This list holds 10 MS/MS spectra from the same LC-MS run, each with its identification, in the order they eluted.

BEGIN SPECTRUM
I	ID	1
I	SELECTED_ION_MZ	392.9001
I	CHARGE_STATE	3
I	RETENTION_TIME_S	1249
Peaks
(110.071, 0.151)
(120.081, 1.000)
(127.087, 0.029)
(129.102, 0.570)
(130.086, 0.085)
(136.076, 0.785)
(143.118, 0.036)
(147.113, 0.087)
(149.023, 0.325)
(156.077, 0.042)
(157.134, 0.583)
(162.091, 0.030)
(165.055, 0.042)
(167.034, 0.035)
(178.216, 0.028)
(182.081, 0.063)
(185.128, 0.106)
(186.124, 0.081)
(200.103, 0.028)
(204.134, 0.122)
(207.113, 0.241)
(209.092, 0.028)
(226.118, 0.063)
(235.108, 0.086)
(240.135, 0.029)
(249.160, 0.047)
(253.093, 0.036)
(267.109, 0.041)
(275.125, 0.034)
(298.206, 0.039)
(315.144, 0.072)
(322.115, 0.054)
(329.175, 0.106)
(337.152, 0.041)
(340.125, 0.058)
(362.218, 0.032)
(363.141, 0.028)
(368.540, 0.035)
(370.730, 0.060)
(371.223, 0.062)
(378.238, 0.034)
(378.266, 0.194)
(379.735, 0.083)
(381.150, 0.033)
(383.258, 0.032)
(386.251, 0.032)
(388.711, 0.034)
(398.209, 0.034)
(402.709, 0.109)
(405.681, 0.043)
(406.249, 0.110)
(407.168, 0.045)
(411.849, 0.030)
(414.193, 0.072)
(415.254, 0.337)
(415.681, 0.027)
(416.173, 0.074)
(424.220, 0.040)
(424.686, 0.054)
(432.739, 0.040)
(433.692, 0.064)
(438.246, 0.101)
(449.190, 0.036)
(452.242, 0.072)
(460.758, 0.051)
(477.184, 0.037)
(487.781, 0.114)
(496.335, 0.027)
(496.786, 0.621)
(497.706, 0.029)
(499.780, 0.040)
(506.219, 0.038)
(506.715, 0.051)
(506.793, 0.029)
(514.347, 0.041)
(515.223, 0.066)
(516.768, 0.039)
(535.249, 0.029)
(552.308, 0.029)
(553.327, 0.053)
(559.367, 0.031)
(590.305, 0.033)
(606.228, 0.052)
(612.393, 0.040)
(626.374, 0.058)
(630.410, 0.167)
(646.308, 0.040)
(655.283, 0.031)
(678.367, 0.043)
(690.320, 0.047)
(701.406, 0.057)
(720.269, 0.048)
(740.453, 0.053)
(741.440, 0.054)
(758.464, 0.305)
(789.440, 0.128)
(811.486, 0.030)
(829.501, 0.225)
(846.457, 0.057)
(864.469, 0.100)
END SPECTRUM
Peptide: ALYAQARAKGK, probability 0.99
Ion assignments: 129.102 (y_1-H2O), 130.086 (y_1-NH3), 136.076 (imm. Y), 147.113 (y_1), 157.134 (a_2), 185.128 (b_2), 186.124 (y_2-H2O), 204.134 (y_2), 371.223 (y_7-NH3²⁺), 379.735 (y_7²⁺), 415.254 (y_8²⁺), 496.786 (y_9²⁺), 506.793 (b_10-H2O²⁺), 553.327 (y_10²⁺), 559.367 (y_5), 630.410 (y_6), 741.440 (y_7-NH3), 758.464 (y_7), 829.501 (y_8)

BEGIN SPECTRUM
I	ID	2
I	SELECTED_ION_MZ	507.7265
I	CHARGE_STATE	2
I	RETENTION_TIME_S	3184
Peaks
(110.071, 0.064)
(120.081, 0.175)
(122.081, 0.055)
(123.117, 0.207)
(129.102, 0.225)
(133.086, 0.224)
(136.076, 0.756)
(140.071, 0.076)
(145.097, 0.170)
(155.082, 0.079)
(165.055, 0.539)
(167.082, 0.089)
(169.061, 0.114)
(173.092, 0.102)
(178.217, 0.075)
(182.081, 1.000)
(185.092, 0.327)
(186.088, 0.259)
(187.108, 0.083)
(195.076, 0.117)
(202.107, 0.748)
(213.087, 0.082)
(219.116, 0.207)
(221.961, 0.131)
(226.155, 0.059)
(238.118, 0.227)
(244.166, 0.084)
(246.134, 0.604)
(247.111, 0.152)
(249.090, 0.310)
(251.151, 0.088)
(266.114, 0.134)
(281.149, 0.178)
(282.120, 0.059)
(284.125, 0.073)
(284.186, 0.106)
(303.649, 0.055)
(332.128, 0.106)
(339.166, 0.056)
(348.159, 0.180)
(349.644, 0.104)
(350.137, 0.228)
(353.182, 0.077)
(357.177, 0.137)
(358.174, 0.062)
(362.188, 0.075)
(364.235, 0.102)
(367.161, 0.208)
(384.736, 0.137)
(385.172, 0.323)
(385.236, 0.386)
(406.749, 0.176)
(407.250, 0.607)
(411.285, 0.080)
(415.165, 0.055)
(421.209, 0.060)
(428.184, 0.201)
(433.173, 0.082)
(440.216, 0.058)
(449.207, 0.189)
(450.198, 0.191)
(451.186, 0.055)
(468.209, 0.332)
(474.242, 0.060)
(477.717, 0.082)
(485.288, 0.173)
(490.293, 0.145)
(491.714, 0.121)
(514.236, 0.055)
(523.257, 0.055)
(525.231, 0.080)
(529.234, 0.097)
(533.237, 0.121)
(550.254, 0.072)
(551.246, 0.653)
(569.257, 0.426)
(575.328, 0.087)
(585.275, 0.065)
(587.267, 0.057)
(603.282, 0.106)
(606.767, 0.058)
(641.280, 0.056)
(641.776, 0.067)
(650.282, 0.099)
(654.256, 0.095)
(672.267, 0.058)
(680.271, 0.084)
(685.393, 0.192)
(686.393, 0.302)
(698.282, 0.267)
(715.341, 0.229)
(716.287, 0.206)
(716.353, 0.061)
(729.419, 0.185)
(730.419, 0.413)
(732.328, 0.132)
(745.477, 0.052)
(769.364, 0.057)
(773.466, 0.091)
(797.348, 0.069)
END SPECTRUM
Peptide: (-17.03)-QTATTTM(+15.99)VY, probability 0.99
Ion assignments: 136.076 (imm. Y), 182.081 (y_1), 185.092 (a_2), 195.076 (b_2-H2O), 213.087 (b_2), 266.114 (b_3-H2O), 281.149 (y_2), 284.125 (b_3), 332.128 (int. TTM(+15.99)-H2O), 348.159 (int. TM(+15.99)V), 350.137 (int. TTM(+15.99)), 357.177 (a_4), 367.161 (b_4-H2O), 385.172 (b_4), 428.184 (y_3), 449.207 (int. TTM(+15.99)V), 451.186 (int. TTTM(+15.99)), 468.209 (b_5-H2O), 529.234 (y_4), 569.257 (b_6-H2O), 587.267 (b_6), 716.287 (b_7-H2O)

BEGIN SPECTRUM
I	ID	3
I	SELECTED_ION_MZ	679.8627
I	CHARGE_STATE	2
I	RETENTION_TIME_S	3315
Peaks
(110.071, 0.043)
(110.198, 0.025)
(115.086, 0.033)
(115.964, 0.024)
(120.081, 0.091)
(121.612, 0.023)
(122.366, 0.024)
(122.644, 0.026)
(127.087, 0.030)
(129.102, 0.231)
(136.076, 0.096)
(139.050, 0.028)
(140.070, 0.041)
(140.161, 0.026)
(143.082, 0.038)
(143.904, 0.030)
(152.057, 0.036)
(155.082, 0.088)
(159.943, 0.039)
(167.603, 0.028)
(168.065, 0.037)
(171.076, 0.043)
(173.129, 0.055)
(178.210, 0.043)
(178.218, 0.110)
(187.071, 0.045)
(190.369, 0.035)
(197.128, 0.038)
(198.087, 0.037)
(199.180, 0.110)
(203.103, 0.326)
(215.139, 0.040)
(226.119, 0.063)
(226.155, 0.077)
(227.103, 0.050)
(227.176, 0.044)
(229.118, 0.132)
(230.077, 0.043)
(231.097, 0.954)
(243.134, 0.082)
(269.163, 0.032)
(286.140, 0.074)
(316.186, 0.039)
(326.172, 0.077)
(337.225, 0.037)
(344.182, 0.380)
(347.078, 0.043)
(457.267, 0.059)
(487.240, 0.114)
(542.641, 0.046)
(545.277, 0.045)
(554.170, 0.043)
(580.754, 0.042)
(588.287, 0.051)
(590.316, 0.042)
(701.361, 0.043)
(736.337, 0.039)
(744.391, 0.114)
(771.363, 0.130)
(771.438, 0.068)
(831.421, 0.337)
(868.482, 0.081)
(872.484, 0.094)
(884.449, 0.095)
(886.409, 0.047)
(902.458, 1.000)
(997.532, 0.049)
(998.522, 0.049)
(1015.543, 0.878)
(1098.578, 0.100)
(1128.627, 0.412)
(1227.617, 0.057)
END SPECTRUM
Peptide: TEIIASRTPEEL, probability 0.99
Ion assignments: 199.180 (int. II-CO), 203.103 (a_2), 227.103 (int. PE), 227.176 (int. II), 231.097 (b_2), 243.134 (y_2-H2O), 316.186 (a_3), 326.172 (b_3-H2O), 344.182 (b_3), 457.267 (b_4), 487.240 (y_4), 588.287 (y_5), 744.391 (y_6), 771.438 (b_7), 831.421 (y_7), 872.484 (b_8), 884.449 (y_8-H2O), 902.458 (y_8), 997.532 (y_9-H2O), 998.522 (y_9-NH3), 1015.543 (y_9), 1098.578 (b_10), 1128.627 (y_10), 1227.617 (b_11)

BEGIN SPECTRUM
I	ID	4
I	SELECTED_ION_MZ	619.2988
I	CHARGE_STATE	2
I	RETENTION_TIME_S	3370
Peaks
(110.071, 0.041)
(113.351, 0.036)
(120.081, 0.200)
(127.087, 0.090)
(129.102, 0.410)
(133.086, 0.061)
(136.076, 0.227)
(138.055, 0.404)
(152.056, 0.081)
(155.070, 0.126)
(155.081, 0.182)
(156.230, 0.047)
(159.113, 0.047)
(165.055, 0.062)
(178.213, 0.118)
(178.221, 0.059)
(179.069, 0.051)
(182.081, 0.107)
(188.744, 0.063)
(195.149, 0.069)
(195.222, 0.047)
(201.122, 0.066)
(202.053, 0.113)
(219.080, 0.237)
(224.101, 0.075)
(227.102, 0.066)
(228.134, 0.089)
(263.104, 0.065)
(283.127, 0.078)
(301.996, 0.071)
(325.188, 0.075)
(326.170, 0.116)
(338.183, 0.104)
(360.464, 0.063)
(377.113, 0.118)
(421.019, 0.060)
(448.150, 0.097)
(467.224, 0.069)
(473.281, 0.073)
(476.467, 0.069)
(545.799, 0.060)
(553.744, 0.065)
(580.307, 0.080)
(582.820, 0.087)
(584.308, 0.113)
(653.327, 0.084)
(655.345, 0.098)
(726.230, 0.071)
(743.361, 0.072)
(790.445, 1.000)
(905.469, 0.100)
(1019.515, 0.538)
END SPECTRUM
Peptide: AM(+15.99)NDPLLERY, probability 0.99
Ion assignments: 136.076 (imm. Y), 155.081 (b_2-CH4SO), 182.081 (y_1), 219.080 (b_2), 326.170 (int. DPL), 338.183 (y_2), 377.113 (int. M(+15.99)ND), 448.150 (b_4), 467.224 (y_3), 580.307 (y_4), 790.445 (y_6), 905.469 (y_7), 1019.515 (y_8)

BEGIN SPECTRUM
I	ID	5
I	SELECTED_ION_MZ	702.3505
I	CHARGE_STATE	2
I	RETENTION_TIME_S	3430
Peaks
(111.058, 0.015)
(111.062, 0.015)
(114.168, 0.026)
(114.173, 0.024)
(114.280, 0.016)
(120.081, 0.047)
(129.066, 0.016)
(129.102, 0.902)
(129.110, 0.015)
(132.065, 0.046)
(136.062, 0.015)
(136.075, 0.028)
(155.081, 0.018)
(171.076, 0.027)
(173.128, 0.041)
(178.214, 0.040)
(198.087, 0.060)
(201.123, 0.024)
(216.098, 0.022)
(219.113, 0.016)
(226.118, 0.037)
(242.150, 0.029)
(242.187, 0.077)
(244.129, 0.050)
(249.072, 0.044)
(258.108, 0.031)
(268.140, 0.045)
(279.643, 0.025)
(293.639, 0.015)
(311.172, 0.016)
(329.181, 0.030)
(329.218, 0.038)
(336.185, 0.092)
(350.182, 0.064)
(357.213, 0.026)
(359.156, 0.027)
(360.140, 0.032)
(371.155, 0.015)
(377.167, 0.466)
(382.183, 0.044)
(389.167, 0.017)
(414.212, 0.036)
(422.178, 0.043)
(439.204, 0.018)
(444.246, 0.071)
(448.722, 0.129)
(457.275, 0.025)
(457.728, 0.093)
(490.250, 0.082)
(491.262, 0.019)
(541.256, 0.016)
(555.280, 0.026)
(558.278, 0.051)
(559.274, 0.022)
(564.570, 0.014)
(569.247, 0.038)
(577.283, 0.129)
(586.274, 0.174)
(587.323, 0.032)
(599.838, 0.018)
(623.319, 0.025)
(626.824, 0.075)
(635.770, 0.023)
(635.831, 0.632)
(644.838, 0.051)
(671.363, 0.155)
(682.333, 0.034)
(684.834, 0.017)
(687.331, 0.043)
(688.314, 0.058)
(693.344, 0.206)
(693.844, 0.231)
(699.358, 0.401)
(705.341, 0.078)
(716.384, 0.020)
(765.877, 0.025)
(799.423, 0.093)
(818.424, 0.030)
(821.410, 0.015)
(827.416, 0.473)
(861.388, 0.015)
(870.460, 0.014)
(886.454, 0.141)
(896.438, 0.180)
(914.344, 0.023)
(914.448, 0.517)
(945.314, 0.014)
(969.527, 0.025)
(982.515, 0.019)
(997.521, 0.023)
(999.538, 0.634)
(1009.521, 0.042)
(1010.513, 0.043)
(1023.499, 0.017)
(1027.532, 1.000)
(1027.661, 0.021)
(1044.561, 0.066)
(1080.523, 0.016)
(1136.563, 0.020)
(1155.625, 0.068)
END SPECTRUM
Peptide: (-17.03)-QRNGFIQSLKDD, probability 0.99
Ion assignments: 120.081 (imm. F), 173.128 (int. SL-CO), 198.087 (int. QS-H2O), 201.123 (int. SL), 216.098 (int. QS), 242.150 (int. IQ), 242.187 (int. LK), 244.129 (int. KD), 249.072 (y_2), 268.140 (b_2), 311.172 (int. IQS-H2O), 329.181 (int. IQS), 329.218 (int. SLK), 350.182 (b_6²⁺), 357.213 (int. LKD), 359.156 (y_3-H2O), 360.140 (y_3-NH3), 377.167 (y_3), 382.183 (b_3), 414.212 (b_7²⁺), 422.178 (b_4-NH3), 439.204 (b_4), 444.246 (int. SLKD), 448.722 (b_8-H2O²⁺), 457.275 (int. QSLK), 457.728 (b_8²⁺), 490.250 (y_4), 558.278 (a_5), 559.274 (y_5-H2O), 569.247 (b_5-NH3), 577.283 (y_5), 586.274 (b_5), 626.824 (b_11-H2O²⁺), 635.831 (b_11²⁺), 671.363 (a_6), 682.333 (b_6-NH3), 687.331 (y_6-H2O), 688.314 (y_6-NH3), 693.344 (precursor-H2O²⁺), 693.844 (precursor-H2O²⁺ iso1), 699.358 (b_6), 705.341 (y_6), 799.423 (a_7), 818.424 (y_7), 827.416 (b_7), 886.454 (a_8), 896.438 (b_8-H2O), 914.448 (b_8), 999.538 (a_9), 1009.521 (b_9-H2O), 1010.513 (b_9-NH3), 1027.532 (b_9), 1136.563 (y_10), 1155.625 (b_10)

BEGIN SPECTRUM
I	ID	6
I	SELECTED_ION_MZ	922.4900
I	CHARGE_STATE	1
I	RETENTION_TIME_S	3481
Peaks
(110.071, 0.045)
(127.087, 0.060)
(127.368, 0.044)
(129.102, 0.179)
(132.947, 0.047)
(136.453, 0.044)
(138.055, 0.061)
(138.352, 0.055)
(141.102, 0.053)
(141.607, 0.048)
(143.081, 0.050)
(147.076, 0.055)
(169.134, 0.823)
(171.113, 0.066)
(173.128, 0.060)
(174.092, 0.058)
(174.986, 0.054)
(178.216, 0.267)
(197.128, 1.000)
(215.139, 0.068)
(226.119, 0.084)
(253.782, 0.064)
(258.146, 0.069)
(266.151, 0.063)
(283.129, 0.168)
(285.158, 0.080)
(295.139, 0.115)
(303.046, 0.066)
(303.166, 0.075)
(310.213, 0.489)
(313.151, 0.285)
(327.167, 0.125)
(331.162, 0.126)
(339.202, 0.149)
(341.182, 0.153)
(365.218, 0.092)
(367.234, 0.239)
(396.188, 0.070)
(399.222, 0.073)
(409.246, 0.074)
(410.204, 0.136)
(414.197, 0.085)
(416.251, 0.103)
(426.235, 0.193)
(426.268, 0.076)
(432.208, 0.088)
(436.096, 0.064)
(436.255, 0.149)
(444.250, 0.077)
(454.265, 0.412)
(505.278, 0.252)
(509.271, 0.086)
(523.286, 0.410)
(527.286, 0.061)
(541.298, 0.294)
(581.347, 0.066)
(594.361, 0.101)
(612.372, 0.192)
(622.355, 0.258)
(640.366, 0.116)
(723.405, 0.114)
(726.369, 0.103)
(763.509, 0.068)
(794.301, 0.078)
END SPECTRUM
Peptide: PVIGSSVTY, probability 0.99
Ion assignments: 169.134 (a_2), 171.113 (int. IG), 197.128 (b_2), 258.146 (int. IGS), 283.129 (y_2), 310.213 (b_3), 331.162 (int. GSSV), 367.234 (b_4), 426.268 (a_5), 436.255 (b_5-H2O), 454.265 (b_5), 523.286 (b_6-H2O), 541.298 (b_6), 612.372 (a_7), 622.355 (b_7-H2O), 640.366 (b_7), 723.405 (b_8-H2O), 726.369 (y_7)

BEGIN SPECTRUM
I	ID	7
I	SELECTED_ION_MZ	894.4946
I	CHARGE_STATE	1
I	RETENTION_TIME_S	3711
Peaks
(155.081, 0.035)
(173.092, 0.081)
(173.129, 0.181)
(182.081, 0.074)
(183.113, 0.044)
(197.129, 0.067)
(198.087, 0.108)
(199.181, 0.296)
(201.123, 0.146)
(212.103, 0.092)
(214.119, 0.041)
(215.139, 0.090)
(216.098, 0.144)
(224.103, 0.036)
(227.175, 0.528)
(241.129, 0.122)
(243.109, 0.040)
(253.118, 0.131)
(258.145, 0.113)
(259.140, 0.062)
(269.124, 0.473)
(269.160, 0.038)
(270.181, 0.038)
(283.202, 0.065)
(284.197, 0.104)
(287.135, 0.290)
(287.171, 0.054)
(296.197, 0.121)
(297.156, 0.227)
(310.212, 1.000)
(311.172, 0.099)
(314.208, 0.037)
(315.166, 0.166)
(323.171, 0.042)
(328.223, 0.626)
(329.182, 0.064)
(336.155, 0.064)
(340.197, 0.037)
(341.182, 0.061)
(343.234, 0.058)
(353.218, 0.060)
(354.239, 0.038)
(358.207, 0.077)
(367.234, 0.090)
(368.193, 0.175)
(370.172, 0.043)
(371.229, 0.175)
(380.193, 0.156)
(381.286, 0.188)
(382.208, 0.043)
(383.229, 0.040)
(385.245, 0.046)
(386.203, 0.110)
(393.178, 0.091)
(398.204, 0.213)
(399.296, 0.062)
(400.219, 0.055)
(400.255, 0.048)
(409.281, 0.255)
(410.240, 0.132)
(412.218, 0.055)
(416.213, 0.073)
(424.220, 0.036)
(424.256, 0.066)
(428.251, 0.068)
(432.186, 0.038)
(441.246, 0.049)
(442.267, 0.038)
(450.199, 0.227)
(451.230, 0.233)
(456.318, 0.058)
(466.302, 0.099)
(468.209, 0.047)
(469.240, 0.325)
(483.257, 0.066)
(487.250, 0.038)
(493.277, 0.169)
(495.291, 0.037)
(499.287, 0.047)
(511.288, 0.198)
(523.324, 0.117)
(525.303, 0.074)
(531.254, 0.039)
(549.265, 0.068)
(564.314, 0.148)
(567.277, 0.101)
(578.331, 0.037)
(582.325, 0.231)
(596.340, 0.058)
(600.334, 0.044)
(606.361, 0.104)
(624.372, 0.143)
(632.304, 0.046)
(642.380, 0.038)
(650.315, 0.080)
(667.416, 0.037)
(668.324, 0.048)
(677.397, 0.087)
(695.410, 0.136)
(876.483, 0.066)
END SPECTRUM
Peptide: ILTVGGTAY, probability 0.99
Ion assignments: 182.081 (y_1), 198.087 (int. GGT-H2O), 199.181 (a_2), 214.119 (int. VGG), 216.098 (int. GGT), 227.175 (b_2), 253.118 (y_2), 258.145 (int. TVG), 287.135 (int. GGTA), 296.197 (int. LTV-H2O), 314.208 (int. LTV), 315.166 (int. TVGG), 328.223 (b_3), 336.155 (y_3-H2O), 371.229 (int. LTVG), 393.178 (y_4-H2O), 409.281 (b_4-H2O), 450.199 (y_5-H2O), 466.302 (b_5-H2O), 468.209 (y_5), 523.324 (b_6-H2O), 549.265 (y_6-H2O), 567.277 (y_6), 624.372 (b_7-H2O), 642.380 (b_7), 650.315 (y_7-H2O), 668.324 (y_7), 695.410 (b_8-H2O), 876.483 (precursor-H2O)

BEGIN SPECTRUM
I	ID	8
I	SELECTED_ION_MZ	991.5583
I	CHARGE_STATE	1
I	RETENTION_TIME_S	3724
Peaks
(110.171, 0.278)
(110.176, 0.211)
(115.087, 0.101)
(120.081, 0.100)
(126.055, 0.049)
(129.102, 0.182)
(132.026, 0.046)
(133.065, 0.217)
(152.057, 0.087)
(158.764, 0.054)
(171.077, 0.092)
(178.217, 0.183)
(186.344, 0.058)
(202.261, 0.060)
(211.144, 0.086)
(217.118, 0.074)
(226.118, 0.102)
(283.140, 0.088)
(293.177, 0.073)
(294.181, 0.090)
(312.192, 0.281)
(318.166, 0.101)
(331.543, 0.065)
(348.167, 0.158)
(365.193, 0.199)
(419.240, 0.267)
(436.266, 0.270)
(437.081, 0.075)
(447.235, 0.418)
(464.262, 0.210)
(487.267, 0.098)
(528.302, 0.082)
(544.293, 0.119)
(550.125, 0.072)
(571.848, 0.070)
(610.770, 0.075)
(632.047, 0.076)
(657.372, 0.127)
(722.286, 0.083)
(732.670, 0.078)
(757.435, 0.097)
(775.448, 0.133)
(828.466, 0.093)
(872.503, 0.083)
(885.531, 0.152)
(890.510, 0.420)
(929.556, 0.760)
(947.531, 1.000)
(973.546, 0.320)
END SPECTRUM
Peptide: (-17.03)-QPRVPLTPT, probability 0.99
Ion assignments: 217.118 (y_2), 294.181 (int. PLT-H2O), 312.192 (int. PLT), 318.166 (y_3), 365.193 (b_3), 436.266 (a_4), 447.235 (b_4-NH3), 464.262 (b_4), 528.302 (y_5), 544.293 (b_5-NH3), 657.372 (b_6-NH3), 757.435 (b_7-H2O), 775.448 (b_7), 872.503 (b_8), 973.546 (precursor-H2O)

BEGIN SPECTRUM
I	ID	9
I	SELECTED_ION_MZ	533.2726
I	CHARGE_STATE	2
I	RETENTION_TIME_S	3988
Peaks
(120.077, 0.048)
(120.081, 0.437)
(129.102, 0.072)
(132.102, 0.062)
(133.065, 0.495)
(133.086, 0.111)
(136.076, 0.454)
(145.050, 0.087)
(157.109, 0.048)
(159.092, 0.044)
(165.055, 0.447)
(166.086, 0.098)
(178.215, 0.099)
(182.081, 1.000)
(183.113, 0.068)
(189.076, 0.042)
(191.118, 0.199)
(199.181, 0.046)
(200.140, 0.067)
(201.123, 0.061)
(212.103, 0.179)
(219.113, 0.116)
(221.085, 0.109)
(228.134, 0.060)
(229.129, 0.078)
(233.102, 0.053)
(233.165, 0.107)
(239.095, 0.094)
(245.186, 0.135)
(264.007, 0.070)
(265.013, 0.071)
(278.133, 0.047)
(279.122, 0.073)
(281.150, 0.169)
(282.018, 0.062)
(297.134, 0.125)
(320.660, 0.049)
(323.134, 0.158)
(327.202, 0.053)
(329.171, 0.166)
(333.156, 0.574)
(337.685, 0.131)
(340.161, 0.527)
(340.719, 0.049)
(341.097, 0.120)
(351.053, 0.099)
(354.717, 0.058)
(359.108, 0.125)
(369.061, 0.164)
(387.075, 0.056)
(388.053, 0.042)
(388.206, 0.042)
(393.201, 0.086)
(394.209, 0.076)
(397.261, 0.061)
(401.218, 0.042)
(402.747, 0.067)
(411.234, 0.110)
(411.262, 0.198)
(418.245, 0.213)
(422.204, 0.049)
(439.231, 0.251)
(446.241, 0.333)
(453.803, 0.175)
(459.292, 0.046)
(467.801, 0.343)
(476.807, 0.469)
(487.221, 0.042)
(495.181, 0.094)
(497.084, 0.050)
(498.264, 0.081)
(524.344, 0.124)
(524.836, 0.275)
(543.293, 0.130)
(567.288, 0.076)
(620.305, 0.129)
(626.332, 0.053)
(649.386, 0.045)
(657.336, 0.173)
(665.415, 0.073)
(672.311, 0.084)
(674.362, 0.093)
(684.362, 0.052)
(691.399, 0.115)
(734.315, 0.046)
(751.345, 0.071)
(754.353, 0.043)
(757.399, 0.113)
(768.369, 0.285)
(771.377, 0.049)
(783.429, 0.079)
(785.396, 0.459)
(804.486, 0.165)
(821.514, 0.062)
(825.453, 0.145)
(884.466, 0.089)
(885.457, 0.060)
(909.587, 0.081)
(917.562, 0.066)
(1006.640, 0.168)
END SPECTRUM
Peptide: FANLPNQVY, probability 0.99
Ion assignments: 120.081 (imm. F), 136.076 (imm. Y), 182.081 (y_1), 191.118 (a_2), 219.113 (b_2), 281.150 (y_2), 333.156 (b_3), 340.161 (int. PNQ), 418.245 (a_4), 439.231 (int. NLPN), 446.241 (b_4), 543.293 (b_5), 620.305 (y_5), 657.336 (b_6), 757.399 (a_7), 768.369 (b_7-NH3), 785.396 (b_7), 884.466 (b_8)

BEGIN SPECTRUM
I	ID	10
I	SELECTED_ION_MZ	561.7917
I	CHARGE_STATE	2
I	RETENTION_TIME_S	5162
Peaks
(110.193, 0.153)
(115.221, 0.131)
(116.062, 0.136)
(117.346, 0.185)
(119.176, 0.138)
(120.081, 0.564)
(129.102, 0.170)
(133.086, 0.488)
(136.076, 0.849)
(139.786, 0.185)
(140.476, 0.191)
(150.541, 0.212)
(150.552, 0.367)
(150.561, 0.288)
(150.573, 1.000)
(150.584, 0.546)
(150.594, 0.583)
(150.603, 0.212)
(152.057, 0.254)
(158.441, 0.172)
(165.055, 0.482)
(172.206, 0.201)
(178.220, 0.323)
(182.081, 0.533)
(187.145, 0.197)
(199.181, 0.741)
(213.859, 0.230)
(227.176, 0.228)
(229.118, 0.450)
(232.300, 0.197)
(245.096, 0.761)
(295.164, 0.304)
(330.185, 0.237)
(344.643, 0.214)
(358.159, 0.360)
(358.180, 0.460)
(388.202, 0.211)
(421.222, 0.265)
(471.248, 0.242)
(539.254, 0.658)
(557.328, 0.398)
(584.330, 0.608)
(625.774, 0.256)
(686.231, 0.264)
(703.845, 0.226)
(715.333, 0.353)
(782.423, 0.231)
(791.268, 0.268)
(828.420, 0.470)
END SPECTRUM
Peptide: LLDELPM(+15.99)IY, probability 0.99
Ion assignments: 136.076 (imm. Y), 182.081 (y_1), 199.181 (a_2), 227.176 (b_2), 295.164 (y_2), 358.159 (int. LDE), 358.180 (int. LPM(+15.99)), 471.248 (b_4), 539.254 (y_4), 584.330 (b_5), 828.420 (b_7)

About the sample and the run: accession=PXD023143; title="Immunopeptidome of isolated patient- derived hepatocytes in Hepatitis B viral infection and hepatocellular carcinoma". Species sampled: Homo sapiens. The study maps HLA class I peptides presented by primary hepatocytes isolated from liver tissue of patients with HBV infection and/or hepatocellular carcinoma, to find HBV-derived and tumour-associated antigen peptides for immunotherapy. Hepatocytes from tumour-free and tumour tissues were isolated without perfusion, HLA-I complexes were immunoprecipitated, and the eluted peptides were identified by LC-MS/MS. Experimental condition: extract: HLA-I bound peptides (immunoprecipitation). No protease was used to prepare these peptides. Instrument = Orbitrap Fusion Lumos; fragmentation = HCD.